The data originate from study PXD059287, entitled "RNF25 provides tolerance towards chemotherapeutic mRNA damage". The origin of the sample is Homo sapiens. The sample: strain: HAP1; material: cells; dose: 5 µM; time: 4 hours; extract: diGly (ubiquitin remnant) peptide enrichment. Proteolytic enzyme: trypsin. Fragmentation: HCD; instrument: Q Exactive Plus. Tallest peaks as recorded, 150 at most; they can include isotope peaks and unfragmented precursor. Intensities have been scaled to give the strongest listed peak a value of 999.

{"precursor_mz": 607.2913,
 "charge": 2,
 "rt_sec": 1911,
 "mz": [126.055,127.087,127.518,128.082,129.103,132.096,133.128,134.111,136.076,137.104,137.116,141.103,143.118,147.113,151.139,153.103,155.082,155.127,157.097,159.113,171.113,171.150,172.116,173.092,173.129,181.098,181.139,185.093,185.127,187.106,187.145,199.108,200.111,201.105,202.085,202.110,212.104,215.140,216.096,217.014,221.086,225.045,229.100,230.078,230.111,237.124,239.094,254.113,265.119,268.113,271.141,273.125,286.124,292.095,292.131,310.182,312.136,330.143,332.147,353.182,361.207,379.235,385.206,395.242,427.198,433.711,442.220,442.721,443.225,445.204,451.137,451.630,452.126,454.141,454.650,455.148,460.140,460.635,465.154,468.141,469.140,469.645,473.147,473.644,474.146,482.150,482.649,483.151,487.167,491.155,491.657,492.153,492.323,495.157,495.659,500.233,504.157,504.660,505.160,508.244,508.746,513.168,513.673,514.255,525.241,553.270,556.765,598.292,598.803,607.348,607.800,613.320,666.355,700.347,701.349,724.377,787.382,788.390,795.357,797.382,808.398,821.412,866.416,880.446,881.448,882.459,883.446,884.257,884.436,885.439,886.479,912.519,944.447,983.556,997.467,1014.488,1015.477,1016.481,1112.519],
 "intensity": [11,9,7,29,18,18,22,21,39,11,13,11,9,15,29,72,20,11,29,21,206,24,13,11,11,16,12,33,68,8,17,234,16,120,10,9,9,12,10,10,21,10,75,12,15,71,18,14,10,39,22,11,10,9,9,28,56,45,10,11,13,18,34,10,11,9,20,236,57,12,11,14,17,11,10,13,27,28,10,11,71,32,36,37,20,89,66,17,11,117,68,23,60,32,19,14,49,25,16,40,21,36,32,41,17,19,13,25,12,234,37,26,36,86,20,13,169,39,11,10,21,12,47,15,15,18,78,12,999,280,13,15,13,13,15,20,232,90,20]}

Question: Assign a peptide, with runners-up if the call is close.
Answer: TPMPSSVEAER(+10.01) (prob. 99%)

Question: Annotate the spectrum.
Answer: 884.436 -> y8, 885.439 -> y8 M+1, 442.721 -> y8^2+, 199.108 -> b2, 1015.477 -> y9, 171.113 -> a2, 787.382 -> y7, 201.105 -> internal PM-28, 1016.481 -> y9 M+1, 700.347 -> b7, 229.100 -> internal PM, 185.127 -> y1, 443.225 -> y8^2+ M+1, 312.136 -> b3-18, 866.416 -> y8-18, 330.143 -> b3, 514.255 -> y4, 508.244 -> y9^2+, 788.390 -> y7 M+1, 385.206 -> y3, 185.093 -> internal PS, 157.097 -> internal PS-28, 613.320 -> y5, 598.292 -> parent-18^2+, 508.746 -> y9^2+ M+1, 1112.519 -> y10, 701.349 -> b7 M+1, 200.111 -> b2 M+1, 181.098 -> b2-18, 997.467 -> y9-18, 500.233 -> internal PSSVE, 172.116 -> a2 M+1, 556.765 -> y10^2+, 427.198 -> b4, 202.110 -> internal PM-28 M+1, 433.711 -> y8-18^2+